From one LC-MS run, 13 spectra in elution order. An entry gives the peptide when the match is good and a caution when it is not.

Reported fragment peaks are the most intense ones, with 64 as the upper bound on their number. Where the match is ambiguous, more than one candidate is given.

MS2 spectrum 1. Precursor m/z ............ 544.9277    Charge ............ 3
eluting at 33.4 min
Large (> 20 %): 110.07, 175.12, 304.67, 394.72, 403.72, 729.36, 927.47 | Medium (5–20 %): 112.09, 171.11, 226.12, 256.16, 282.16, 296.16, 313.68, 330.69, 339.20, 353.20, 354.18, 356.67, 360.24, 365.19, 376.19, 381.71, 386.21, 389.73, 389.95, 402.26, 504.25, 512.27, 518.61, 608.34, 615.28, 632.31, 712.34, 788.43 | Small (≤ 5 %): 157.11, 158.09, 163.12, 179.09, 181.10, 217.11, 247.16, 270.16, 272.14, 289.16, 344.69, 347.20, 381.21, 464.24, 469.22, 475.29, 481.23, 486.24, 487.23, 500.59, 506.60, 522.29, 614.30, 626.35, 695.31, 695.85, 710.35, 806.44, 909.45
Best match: [iTRAQ4plex]-TRHS[Phospho]PTPQQSNR 0.99
Ions assigned:
- Imm-H, 110.07
- Imm-R-NH3, 112.09
- y1-H2O, 157.11
- y1-NH3, 158.09
- y1, 175.12
- internal PQ, 226.12
- b3²⁺, 270.16
- y2-NH3, 272.14
- y2, 289.16
- internal PTP, 296.16
- b4-H3PO4²⁺, 304.67
- b5-H3PO4²⁺, 353.20
- internal PQQ, 354.18
- y6-NH3²⁺, 356.67
- y6²⁺, 365.19
- y3, 376.19
- b2, 402.26
- b6-H3PO4²⁺, 403.72
- y8²⁺, 464.24
- y4-H2O, 486.24
- y4-NH3, 487.23
- y4, 504.25
- precursor-H3PO4³⁺, 512.27
- b3-NH3, 522.29
- b4-H3PO4, 608.34
- y5-H2O, 614.30
- y5-NH3, 615.28
- y5, 632.31
- y6-NH3, 712.34
- y6, 729.36
- b6-H3PO4, 806.44
- y8-H2O, 909.45
- y8, 927.47

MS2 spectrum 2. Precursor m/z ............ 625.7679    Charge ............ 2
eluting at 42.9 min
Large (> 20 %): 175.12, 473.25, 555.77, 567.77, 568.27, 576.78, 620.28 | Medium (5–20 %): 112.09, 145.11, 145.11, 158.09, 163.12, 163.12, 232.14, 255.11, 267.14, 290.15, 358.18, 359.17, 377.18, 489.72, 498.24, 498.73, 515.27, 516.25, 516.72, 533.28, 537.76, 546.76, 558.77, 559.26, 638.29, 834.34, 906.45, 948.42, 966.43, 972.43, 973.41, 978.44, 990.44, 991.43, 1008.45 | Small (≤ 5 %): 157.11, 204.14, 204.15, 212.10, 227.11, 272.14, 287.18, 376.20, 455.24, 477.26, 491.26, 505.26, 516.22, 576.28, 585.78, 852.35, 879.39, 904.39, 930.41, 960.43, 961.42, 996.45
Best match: [iTRAQ4plex]-SGSFDS[Phospho]RDR 0.70 / [iTRAQ4plex]-SGS[Phospho]FDSRDR 0.30
Too few site-determining ions to place the modification firmly.
Ions assigned, assuming the first:
- Imm-R-NH3, 112.09
- intact tag, 145.11
- y1-H2O, 157.11
- y1-NH3, 158.09
- y1, 175.12
- a1, 204.14
- b1, 232.14
- y2-H2O, 272.14
- y2, 290.15
- b3-H2O, 358.18
- b3, 376.20
- b8-H3PO4²⁺, 489.72
- b4-H2O, 505.26
- y4-H3PO4, 515.27
- precursor-H3PO4²⁺, 576.78
- b5-H2O, 620.28
- b5, 638.29
- b8-H3PO4, 978.44

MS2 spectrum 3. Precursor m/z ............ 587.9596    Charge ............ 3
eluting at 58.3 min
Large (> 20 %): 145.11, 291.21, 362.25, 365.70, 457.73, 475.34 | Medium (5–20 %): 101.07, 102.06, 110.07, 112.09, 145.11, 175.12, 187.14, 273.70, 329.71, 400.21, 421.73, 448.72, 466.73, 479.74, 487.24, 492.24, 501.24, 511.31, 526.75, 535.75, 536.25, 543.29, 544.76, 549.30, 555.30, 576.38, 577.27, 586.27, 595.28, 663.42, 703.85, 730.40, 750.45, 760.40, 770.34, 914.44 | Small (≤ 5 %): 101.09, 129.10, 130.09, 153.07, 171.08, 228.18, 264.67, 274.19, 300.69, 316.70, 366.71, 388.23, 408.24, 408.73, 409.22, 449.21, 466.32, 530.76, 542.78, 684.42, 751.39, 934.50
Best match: [iTRAQ4plex]-LNRSDS[Phospho]DSSTLAK[iTRAQ4plex] 0.98
Ions assigned:
- Imm-R-NH3, 112.09
- intact tag, 145.11
- b3²⁺, 264.67
- y1-NH3, 274.19
- y1, 291.21
- y2, 362.25
- b5²⁺, 365.70
- b6-H3PO4²⁺, 400.21
- b7-H3PO4²⁺, 457.73
- y3, 475.34
- b8-H3PO4²⁺, 501.24
- b3-NH3, 511.31
- b9-H3PO4²⁺, 544.76
- precursor-H3PO4³⁺, 555.30
- y4, 576.38
- b10-H3PO4²⁺, 595.28
- y5, 663.42
- y12-H3PO4²⁺, 703.85
- b5, 730.40
- y6, 750.45
- b7-H3PO4, 914.44
- y8-H3PO4, 934.50

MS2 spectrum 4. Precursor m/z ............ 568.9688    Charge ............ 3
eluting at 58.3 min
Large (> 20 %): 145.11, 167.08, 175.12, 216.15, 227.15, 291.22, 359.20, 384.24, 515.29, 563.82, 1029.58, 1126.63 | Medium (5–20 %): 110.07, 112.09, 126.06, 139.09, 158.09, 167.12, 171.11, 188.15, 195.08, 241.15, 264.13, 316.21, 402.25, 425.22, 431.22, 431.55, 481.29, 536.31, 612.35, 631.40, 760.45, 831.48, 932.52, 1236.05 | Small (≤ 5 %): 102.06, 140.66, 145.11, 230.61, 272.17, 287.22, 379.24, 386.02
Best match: [iTRAQ4plex]-AVS[Phospho]PPPTAEK[iTRAQ4plex]PSR 0.99
Ions assigned:
- Imm-E, 102.06
- Imm-R-NH3, 112.09
- intact tag, 145.11
- y1-NH3, 158.09
- y1, 175.12
- a1, 188.15
- b1, 216.15
- a2, 287.22
- y4²⁺, 316.21
- y3, 359.20
- b3-H3PO4, 384.24
- internal EK[iTRAQ4plex], 402.25
- b4-H3PO4, 481.29
- y8²⁺, 515.29
- precursor-H3PO4³⁺, 536.31
- y9²⁺, 563.82
- y10²⁺, 612.35
- y4, 631.40
- y5, 760.45
- y6, 831.48
- y7, 932.52
- y8, 1029.58
- y9, 1126.63

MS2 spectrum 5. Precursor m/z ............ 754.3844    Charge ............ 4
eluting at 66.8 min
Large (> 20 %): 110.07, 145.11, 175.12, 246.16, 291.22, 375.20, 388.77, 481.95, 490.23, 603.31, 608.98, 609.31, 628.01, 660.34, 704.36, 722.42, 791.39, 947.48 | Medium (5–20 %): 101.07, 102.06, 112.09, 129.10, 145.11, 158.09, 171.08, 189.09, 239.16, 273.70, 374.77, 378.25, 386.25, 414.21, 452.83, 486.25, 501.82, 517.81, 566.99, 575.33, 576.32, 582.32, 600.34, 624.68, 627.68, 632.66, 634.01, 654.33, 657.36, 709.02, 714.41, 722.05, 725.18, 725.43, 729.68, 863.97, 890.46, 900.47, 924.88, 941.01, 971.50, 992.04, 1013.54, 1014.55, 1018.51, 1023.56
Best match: [iTRAQ4plex]-K[iTRAQ4plex]SK[iTRAQ4plex]PEESRS[Phospho]PGEATAGVSTLDEAR 0.90 / [iTRAQ4plex]-K[iTRAQ4plex]SK[iTRAQ4plex]PEES[Phospho]RSPGEATAGVSTLDEAR 0.10
Too few site-determining ions to place the modification firmly.
Ions assigned, assuming the first:
- Imm-E, 102.06
- Imm-R-NH3, 112.09
- intact tag, 145.11
- y1-NH3, 158.09
- internal ST-H2O, 171.08
- y1, 175.12
- internal ST, 189.09
- y2, 246.16
- y3, 375.20
- b3²⁺, 388.77
- y4, 490.23
- b5²⁺, 501.82
- y5, 603.31
- b12³⁺, 608.98
- b12³⁺+i, 609.31
- b13³⁺, 632.66
- y6, 704.36
- b16³⁺, 709.02
- b9-H3PO4²⁺, 722.42
- y7, 791.39
- b12-H3PO4²⁺, 863.97
- y8, 890.46
- y9, 947.48
- y10, 1018.51

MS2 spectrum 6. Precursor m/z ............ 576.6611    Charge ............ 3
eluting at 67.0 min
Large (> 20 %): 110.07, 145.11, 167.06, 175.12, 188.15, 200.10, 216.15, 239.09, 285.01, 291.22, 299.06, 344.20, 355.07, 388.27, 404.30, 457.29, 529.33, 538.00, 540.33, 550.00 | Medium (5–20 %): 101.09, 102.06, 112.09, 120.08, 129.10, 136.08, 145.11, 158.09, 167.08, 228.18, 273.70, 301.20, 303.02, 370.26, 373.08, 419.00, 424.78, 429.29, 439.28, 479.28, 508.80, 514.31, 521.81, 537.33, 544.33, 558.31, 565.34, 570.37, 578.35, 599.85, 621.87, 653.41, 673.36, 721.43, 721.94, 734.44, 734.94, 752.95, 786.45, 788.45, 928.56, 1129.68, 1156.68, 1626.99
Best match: [iTRAQ4plex]-AQIIT[Phospho]EK[iTRAQ4plex]TSPK[iTRAQ4plex] 0.75 / [iTRAQ4plex]-AQIITEK[iTRAQ4plex]TS[Phospho]PK[iTRAQ4plex] 0.15 / [iTRAQ4plex]-AQIITEK[iTRAQ4plex]T[Phospho]SPK[iTRAQ4plex] 0.05
Too few site-determining ions to place the modification firmly.
Ions assigned, assuming the first:
- Imm-E, 102.06
- intact tag, 145.11
- a1, 188.15
- b1, 216.15
- y1, 291.22
- b2, 344.20
- y2-H2O, 370.26
- y2, 388.27
- y5²⁺, 424.78
- a3, 429.29
- b3-H2O, 439.28
- b3, 457.29
- b4, 570.37
- b8-H3PO4²⁺, 578.35
- b9-H3PO4²⁺, 621.87
- b5-H3PO4, 653.41

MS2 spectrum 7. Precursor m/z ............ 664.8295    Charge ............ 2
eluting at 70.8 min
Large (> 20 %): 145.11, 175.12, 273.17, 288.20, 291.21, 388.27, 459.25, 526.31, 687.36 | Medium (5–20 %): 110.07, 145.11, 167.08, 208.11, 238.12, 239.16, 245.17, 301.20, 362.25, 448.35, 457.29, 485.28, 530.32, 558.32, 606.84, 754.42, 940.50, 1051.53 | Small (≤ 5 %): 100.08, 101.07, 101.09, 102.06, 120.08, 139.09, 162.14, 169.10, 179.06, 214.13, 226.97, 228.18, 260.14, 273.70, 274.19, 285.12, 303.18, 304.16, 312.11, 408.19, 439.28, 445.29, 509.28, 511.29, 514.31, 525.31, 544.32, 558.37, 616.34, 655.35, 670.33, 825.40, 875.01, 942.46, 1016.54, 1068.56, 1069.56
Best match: [iTRAQ4plex]-QWVESS[Phospho]PK[iTRAQ4plex] 0.80 / [iTRAQ4plex]-QWVES[Phospho]SPK[iTRAQ4plex] 0.20
Too few site-determining ions to place the modification firmly.
Ions assigned, assuming the first:
- Imm-Q, 101.07
- Imm-E, 102.06
- intact tag, 145.11
- a1, 245.17
- b1, 273.17
- y1-NH3, 274.19
- y1, 291.21
- y2, 388.27
- y3-H3PO4, 457.29
- b2, 459.25
- a3, 530.32
- y4-H3PO4, 544.32
- b3, 558.32
- b4-NH3, 670.33
- b4, 687.36

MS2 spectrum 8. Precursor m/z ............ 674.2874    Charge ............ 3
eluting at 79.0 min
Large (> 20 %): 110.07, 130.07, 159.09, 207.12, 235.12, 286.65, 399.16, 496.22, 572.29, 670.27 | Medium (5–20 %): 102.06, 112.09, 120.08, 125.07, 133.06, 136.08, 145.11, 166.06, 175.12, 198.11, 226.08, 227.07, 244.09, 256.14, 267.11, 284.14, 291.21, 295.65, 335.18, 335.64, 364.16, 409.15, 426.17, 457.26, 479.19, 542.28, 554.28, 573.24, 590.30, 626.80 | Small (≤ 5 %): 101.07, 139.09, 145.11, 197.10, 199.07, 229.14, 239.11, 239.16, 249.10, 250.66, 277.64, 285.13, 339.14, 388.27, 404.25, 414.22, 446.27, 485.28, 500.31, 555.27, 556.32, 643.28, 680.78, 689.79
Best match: [iTRAQ4plex]-RSS[Phospho]DPWSNSHFPHEN 0.70 / [iTRAQ4plex]-RS[Phospho]SDPWSNSHFPHEN 0.30
Too few site-determining ions to place the modification firmly.
Ions assigned, assuming the first:
- Imm-E, 102.06
- Imm-H, 110.07
- Imm-R-NH3, 112.09
- Imm-F, 120.08
- y1, 133.06
- intact tag, 145.11
- Imm-W, 159.09
- internal PH-CO, 207.12
- b3-H3PO4²⁺, 229.14
- internal PH, 235.12
- internal HE-CO, 239.11
- y2-H2O, 244.09
- internal HE-H2O, 249.10
- internal PW-CO, 256.14
- internal HE, 267.11
- internal PW, 284.14
- internal HF, 285.13
- b4-H3PO4²⁺, 286.65
- b5-H3PO4²⁺, 335.18
- b4²⁺, 335.64
- internal NSH, 339.14
- internal PHE, 364.16
- y3, 399.16
- internal SNSH, 426.17
- b3-H3PO4, 457.26
- y4-NH3, 479.19
- y4, 496.22
- b4-H3PO4, 572.29
- y5, 643.28
- b4, 670.27
- b10-H2O²⁺, 680.78
- b10²⁺, 689.79

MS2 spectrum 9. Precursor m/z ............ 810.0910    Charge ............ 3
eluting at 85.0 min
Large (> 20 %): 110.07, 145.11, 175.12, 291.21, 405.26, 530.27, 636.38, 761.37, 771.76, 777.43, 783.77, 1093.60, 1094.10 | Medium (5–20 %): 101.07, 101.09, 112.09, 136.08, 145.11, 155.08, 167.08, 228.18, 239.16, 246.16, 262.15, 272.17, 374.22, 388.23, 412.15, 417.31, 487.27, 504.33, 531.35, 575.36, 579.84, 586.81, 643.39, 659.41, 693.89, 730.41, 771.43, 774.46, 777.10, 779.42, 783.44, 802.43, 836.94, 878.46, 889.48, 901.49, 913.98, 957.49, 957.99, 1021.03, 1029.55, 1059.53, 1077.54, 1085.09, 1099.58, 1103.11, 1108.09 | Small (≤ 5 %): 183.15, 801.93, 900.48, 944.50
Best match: [iTRAQ4plex]-K[iTRAQ4plex]NQS[Phospho]SEDILRDAQAVNK[iTRAQ4plex] 0.65 / [iTRAQ4plex]-K[iTRAQ4plex]NQSS[Phospho]EDILRDAQAVNK[iTRAQ4plex] 0.35
Too few site-determining ions to place the modification firmly.
Ions assigned, assuming the first:
- Imm-Q, 101.07
- Imm-R-NH3, 112.09
- intact tag, 145.11
- y1, 291.21
- y2-NH3, 388.23
- y2, 405.26
- b1, 417.31
- y3, 504.33
- b7-H3PO4²⁺, 530.27
- b2, 531.35
- y4, 575.36
- y9²⁺, 579.84
- b8-H3PO4²⁺, 586.81
- y10²⁺, 636.38
- b3, 659.41
- y11²⁺, 693.89
- y6, 774.46
- precursor-H3PO4³⁺, 777.43
- y13²⁺, 801.93
- y13²⁺+i, 802.43
- b13-H3PO4²⁺, 878.46
- y7, 889.48
- b14-H3PO4²⁺, 913.98
- b6-H3PO4, 944.50
- y16-H3PO4²⁺, 957.49
- y16-H3PO4²⁺+i, 957.99
- b7-H3PO4, 1059.53

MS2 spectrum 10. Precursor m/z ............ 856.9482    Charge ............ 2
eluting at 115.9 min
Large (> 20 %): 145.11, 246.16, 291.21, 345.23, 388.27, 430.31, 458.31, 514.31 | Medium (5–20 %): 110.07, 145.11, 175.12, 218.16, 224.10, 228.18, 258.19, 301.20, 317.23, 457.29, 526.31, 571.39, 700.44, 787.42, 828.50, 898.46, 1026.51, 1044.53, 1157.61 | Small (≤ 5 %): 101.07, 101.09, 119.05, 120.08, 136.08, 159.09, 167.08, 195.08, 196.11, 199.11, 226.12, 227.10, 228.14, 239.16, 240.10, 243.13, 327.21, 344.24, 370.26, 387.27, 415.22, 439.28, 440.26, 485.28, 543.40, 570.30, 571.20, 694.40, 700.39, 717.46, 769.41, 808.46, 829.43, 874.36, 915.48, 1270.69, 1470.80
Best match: [iTRAQ4plex]-TVIIEQSWGS[Phospho]PK[iTRAQ4plex] 0.99
Ions assigned:
- Imm-Q, 101.07
- intact tag, 145.11
- Imm-W, 159.09
- a1, 218.16
- internal IE, 243.13
- b1, 246.16
- y1, 291.21
- a2, 317.23
- b2-H2O, 327.21
- b2, 345.23
- y2-H2O, 370.26
- y2, 388.27
- a3, 430.31
- y3-H3PO4, 457.29
- b3, 458.31
- y4-H3PO4, 514.31
- a4, 543.40
- b4, 571.39
- y5-H3PO4, 700.39
- b5, 700.44
- y6-H3PO4, 787.42
- b6, 828.50
- y7-H3PO4, 915.48
- y8-H3PO4, 1044.53
- y9-H3PO4, 1157.61
- y10-H3PO4, 1270.69

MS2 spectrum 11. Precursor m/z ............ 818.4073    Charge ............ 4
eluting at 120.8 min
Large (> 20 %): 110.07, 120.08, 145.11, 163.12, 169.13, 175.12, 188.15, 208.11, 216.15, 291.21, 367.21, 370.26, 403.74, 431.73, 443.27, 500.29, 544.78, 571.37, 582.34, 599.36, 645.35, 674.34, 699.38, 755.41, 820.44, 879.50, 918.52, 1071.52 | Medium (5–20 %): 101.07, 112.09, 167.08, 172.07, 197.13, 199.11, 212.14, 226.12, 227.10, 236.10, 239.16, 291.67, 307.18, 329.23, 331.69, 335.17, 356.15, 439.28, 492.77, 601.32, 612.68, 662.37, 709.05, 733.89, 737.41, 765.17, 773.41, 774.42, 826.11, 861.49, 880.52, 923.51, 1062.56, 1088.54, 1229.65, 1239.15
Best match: [iTRAQ4plex]-ALNGVSS[Phospho]PVSSNPK[iTRAQ4plex]S[Phospho]PVLPEEAPFSRR 0.80 / [iTRAQ4plex]-ALNGVS[Phospho]SPVSSNPK[iTRAQ4plex]S[Phospho]PVLPEEAPFSRR 0.15
Too few site-determining ions to place the modification firmly.
Ions assigned, assuming the first:
- Imm-R-NH3, 112.09
- Imm-F, 120.08
- intact tag, 145.11
- internal PV-CO, 169.13
- internal NG, 172.07
- y1, 175.12
- a1, 188.15
- internal PV, 197.13
- internal PE-CO, 199.11
- b1, 216.15
- internal PE, 227.10
- b2, 329.23
- y5²⁺, 331.69
- internal PEE, 356.15
- y6²⁺, 367.21
- internal PK[iTRAQ4plex], 370.26
- y7²⁺, 431.73
- b3, 443.27
- b4, 500.29
- y9²⁺, 544.78
- a5, 571.37
- b5-NH3, 582.34
- b5, 599.36
- y10²⁺, 601.32
- y5, 662.37
- y12²⁺, 699.38
- y13-H3PO4²⁺, 733.89
- b7-H3PO4, 755.41
- y15-H3PO4²⁺, 918.52
- y18-H3PO4²⁺, 1062.56
- y9-NH3, 1071.52
- y9, 1088.54

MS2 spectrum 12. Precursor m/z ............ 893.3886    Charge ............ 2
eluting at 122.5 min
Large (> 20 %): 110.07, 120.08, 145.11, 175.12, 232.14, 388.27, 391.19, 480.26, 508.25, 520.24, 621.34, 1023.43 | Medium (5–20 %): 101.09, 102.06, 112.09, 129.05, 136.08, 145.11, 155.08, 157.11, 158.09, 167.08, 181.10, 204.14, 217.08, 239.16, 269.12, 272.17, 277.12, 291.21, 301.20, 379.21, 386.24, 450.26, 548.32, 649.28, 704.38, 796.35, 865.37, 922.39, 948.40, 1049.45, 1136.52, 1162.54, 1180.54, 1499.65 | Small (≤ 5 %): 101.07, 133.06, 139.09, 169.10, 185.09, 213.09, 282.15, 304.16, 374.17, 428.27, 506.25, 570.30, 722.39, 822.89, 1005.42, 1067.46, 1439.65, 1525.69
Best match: [iTRAQ4plex]-SFELTTS[Phospho]FEESER 0.95
Ions assigned:
- Imm-E, 102.06
- Imm-R-NH3, 112.09
- Imm-F, 120.08
- intact tag, 145.11
- y1-H2O, 157.11
- y1-NH3, 158.09
- y1, 175.12
- a1, 204.14
- internal ES, 217.08
- b1, 232.14
- internal FE, 277.12
- y2, 304.16
- y3-NH3, 374.17
- b2, 379.21
- y3, 391.19
- a3, 480.26
- b3, 508.25
- y4, 520.24
- b4, 621.34
- y5, 649.28
- b5-H2O, 704.38
- b5, 722.39
- y6, 796.35
- y7-H3PO4, 865.37
- y9-H3PO4, 1067.46
- y10-H3PO4, 1180.54

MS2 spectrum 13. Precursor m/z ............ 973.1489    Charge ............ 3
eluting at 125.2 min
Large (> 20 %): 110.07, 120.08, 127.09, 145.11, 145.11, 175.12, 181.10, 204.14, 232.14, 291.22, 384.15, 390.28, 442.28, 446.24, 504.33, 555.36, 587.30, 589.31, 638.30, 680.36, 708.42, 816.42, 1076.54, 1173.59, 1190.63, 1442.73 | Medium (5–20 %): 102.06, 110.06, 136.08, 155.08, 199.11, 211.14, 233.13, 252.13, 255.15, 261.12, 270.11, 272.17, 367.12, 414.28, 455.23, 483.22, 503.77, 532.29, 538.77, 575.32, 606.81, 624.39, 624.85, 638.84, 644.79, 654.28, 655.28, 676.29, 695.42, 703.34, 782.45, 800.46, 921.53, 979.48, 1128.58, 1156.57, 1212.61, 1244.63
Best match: [iTRAQ4plex]-SPLLSASHS[Phospho]GNVTPTAPPYLQESSPR 0.60 / [iTRAQ4plex]-SPLLS[Phospho]ASHSGNVTPTAPPYLQESSPR 0.30 / [iTRAQ4plex]-SPLLSAS[Phospho]HSGNVTPTAPPYLQESSPR 0.05
Too few site-determining ions to place the modification firmly.
Ions assigned, assuming the first:
- Imm-E, 102.06
- Imm-H, 110.07
- Imm-Y, 136.08
- intact tag, 145.11
- y1, 175.12
- internal TP-H2O, 181.10
- internal TP, 199.11
- a1, 204.14
- internal PL, 211.14
- b1, 232.14
- internal PY-CO, 233.13
- y2-NH3, 255.15
- internal PY, 261.12
- y2, 272.17
- a3, 414.28
- b3, 442.28
- y4, 446.24
- b9-H3PO4²⁺, 503.77
- b10-H3PO4²⁺, 532.29
- y9²⁺, 538.77
- b4, 555.36
- y10²⁺, 587.30
- b11-H3PO4²⁺, 589.31
- b5-H2O, 624.39
- b11²⁺, 638.30
- b12-H3PO4²⁺, 638.84
- b6-H2O, 695.42
- y6, 703.34
- b7-H2O, 782.45
- b7, 800.46
- y7, 816.42
- y8, 979.48
- y9, 1076.54
- y10-NH3, 1156.57
- y10, 1173.59
- y11, 1244.63
- y13, 1442.73

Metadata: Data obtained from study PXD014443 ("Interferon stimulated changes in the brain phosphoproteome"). Origin (species): Mus musculus. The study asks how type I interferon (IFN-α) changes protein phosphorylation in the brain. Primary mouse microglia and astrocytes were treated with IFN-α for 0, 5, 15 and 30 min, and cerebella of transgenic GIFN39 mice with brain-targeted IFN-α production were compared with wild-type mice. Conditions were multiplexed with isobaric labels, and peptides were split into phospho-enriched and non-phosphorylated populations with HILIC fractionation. Sample conditions: material: primary astrocytes; extract: singly phosphorylated peptides; fraction: 2. The peptides come from proteins digested with trypsin. Acquired on Q Exactive.